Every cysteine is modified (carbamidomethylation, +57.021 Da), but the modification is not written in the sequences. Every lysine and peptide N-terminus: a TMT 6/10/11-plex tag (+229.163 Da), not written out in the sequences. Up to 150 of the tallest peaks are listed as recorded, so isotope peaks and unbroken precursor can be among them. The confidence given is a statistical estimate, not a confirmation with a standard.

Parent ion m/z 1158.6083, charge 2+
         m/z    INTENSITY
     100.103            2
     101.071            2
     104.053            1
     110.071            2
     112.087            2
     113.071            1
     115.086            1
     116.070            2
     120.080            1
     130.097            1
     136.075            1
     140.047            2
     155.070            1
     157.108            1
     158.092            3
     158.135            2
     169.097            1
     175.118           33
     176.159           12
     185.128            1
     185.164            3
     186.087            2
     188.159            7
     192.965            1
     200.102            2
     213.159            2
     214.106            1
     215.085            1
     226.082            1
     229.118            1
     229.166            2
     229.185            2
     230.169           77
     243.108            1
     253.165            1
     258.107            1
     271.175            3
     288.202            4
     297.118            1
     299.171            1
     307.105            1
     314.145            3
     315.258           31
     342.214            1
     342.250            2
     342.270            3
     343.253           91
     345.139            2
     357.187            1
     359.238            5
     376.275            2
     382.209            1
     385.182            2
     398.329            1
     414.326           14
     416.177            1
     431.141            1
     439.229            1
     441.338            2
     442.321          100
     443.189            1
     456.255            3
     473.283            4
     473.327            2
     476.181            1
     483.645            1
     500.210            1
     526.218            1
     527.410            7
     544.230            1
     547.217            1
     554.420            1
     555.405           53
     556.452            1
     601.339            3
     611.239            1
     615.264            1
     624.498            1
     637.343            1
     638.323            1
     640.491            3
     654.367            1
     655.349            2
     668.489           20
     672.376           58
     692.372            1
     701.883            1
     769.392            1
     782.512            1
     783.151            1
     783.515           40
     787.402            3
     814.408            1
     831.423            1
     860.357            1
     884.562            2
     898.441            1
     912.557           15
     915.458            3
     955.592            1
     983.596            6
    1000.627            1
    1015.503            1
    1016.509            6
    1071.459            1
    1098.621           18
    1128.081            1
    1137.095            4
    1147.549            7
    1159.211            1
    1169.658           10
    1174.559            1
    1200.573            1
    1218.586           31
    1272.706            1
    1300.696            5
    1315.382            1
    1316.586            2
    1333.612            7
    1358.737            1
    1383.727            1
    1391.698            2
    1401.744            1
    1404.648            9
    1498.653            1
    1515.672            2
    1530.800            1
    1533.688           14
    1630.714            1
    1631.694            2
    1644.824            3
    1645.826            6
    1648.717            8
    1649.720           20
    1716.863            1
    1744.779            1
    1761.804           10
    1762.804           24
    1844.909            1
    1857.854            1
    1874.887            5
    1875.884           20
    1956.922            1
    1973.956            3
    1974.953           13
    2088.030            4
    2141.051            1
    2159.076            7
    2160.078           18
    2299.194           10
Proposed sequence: LVILDEADAMTQDAQNALR (very strong)
Modified residues: only the fixed ones | Formula: C95[13C]4H167N26[15N]O34S | Mass error: +1.1 ppm | Matched intensity: 78% | Bonds covered: 18 of 18 | Protein: Activator 1 subunit 5 (NEMVEDRAFT_v1g166542, A7S523) | Residues: 112-130 | Measured neutral mass: 2315.202 Da | Order not shown by the fragments: none
What each peak is:
| m/z | ion |
|---|---|
| 175.118 | y1 |
| 288.202 | y2 |
| 359.238 | y3 |
| 473.283 | y4 |
| 601.339 | y5 |
| 672.376 | y6 |
| 787.402 | y7 |
| 915.458 | y8 |
| 1016.509 | y9 |
| 1147.549 | y10 |
| 1218.586 | y11 |
| 1333.612 | y12 |
| 1404.648 | y13 |
| 1533.688 | y14 |
| 1648.717 | y15 |
| 1761.804 | y16 |
| 1874.887 | y17 |
| 1973.956 | y18 |
| 343.253 | b1 |
| 442.321 | b2 |
| 555.405 | b3 |
| 668.489 | b4 |
| 783.515 | b5 |
| 912.557 | b6 |
| 983.596 | b7 |
| 1098.621 | b8 |
| 1169.658 | b9 |
| 1300.696 | b10 |
| 1401.744 | b11 |
| 1644.824 | b13 |
| 157.108 | y1-H2O |
| 158.092 | y1-NH3 |
| 271.175 | y2-NH3 |
| 342.214 | y3-NH3 |
| 456.255 | y4-NH3 |
| 655.349 | y6-NH3 |
| 769.392 | y7-H2O |
| 898.441 | y8-NH3 |
| 1200.573 | y11-H2O |
| 1316.586 | y12-NH3 |
| 1515.672 | y14-H2O |
| 1630.714 | y15-H2O |
| 1631.694 | y15-NH3 |
| 1744.779 | y16-NH3 |
| 1857.854 | y17-NH3 |
| 1956.922 | y18-NH3 |
| 1383.727 | b11-H2O |
| 315.258 | a1 |
| 414.326 | a2 |
| 527.410 | a3 |
| 640.491 | a4 |
| 884.562 | a6 |
| 1272.706 | a10 |
| 185.128 | internal-AL |
| 185.164 | internal-VI-CO |
| 186.087 | internal-NA |
| 200.102 | internal-AQ |
| 213.159 | internal-VI |
| 229.118 | internal-LD |
| 243.108 | internal-QN |
| 258.107 | internal-ADA |
| 299.171 | internal-NAL |
| 314.145 | internal-AQN |
| 345.139 | internal-TQD |
| 385.182 | internal-AQNA |
| 416.177 | internal-TQDA |
| 431.141 | internal-DEAD |
| 443.189 | internal-QDAQ |
| 476.181 | internal-MTQD |
| 101.071 | imm. Q |
| 104.053 | imm. M |
| 112.087 | imm. R-NH3 |
| 230.169 | intact tag |

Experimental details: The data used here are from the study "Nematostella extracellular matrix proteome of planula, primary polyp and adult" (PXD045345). Species sampled: Nematostella vectensis. Recorded for this sample: material: decellularized mesoglea (extracellular matrix). Proteolysis was carried out with trypsin. Which instrument? Q Exactive.